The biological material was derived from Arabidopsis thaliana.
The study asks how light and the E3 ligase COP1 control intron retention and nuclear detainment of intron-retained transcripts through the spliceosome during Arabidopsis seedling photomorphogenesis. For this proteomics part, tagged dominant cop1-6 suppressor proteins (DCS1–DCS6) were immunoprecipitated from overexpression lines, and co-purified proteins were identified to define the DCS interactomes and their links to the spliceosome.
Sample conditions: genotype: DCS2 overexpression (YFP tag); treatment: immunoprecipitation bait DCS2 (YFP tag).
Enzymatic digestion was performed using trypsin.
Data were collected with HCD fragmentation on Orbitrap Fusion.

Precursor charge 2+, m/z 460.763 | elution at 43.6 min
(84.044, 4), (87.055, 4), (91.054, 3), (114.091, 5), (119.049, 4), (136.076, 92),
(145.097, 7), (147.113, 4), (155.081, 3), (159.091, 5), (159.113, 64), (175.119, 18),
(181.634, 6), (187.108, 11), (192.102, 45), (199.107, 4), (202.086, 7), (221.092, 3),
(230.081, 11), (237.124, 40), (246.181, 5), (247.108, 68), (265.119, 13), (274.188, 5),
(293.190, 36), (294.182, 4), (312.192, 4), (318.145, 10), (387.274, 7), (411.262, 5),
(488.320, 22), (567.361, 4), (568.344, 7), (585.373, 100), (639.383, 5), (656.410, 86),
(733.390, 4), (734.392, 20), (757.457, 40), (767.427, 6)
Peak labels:
y5	585.373
immonium Y	136.076
y6	656.410
b2-H2O	247.108
a2	237.124
y7	757.457
y5++	293.190
y4	488.320
y1	175.119
b2	265.119
b3-H2O	318.145
y3	387.274
y5-NH3	568.344
y2	274.188
internal-PTLV	411.262
y6-NH3	639.383
internal-PTL	312.192
internal-PTL-H2O	294.182
y5-H2O	567.361
internal-PT	199.107
Top candidate: YTAPTLVR (confidence 0.99)
Mods: none; Calculated mass: 919.5127 Da; Cleavages seen: 7 of 7; Measured neutral mass: 919.511 Da; Order not shown by the fragments: none